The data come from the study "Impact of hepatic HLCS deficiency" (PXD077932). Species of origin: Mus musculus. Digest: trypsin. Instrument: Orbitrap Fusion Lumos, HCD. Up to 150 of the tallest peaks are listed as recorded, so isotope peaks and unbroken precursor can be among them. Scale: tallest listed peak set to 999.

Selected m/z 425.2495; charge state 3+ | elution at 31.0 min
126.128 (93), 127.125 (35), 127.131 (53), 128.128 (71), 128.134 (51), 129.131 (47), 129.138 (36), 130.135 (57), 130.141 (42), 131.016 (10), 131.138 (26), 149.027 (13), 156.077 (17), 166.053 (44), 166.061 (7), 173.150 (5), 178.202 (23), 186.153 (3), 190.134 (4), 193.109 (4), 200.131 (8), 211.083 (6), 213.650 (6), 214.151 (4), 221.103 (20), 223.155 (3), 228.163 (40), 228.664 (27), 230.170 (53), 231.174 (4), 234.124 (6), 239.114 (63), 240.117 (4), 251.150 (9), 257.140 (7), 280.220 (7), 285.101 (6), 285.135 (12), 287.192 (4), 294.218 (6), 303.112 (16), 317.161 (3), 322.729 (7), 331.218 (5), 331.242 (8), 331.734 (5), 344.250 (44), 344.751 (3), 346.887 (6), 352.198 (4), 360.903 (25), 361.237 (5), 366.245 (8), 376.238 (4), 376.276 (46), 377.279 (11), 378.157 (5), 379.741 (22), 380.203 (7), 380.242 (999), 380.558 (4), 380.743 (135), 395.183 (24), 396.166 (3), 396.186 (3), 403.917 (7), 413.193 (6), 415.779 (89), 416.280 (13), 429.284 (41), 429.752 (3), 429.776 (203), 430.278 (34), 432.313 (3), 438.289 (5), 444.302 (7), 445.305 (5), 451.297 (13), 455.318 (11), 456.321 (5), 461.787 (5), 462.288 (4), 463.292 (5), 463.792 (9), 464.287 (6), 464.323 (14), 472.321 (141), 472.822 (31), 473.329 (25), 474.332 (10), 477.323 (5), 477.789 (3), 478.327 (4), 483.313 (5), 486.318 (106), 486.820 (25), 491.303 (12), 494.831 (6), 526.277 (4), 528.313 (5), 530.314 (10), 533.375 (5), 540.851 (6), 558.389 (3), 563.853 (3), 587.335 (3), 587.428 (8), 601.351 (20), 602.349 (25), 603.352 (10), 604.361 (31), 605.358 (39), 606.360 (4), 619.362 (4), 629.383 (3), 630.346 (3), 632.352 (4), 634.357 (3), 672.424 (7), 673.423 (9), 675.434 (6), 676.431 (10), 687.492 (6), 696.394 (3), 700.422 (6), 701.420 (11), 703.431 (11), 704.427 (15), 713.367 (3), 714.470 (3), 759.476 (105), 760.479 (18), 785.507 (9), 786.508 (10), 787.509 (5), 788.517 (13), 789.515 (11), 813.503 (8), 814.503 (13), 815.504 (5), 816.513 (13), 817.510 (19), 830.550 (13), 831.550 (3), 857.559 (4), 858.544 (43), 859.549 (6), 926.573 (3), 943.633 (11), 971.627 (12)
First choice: [TMT6plex]-K[TMT6plex]GDVLHM[Oxidation]
How sure: strong
Molecular formula: C50[13C]8H98N12[15N]2O15S
Monoisotopic mass: 1272.7266 Da
Precursor mass error: +0.1 ppm
Share of listed intensity explained: 65%
Taxon: Mus musculus
Peptide ends: one end was not made by the enzyme
Residues whose order the peaks leave open: none
Annotated peaks:
- 126.13: tag reporter
- 127.13: tag reporter
- 127.13: tag reporter
- 128.13: tag reporter
- 128.13: tag reporter
- 129.13: tag reporter
- 129.14: tag reporter
- 130.14: tag reporter
- 130.14: tag reporter
- 131.14: tag reporter
- 166.05: y1+
- 223.16: internal LH-CO
- 230.17: whole tag
- 231.17: whole tag isotope
- 239.11: y2-CH4SO+
- 240.12: y2-CH4SO+ isotope
- 251.15: internal LH
- 285.10: y2-H2O+
- 294.22: b1++
- 303.11: y2+
- 322.73: b2++
- 352.20: y3-CH4SO+
- 380.24: b3++
- 380.74: b3++ isotope
- 403.92: p-CH4SO+++
- 429.78: b4++
- 430.28: b4++ isotope
- 486.32: b5++
- 486.82: b5++ isotope
- 587.43: b1+
- 759.48: b3+
- 760.48: b3+ isotope
- 830.55: a4+
- 831.55: a4+ isotope
- 858.54: b4+
- 859.55: b4+ isotope
- 943.63: a5+
- 971.63: b5+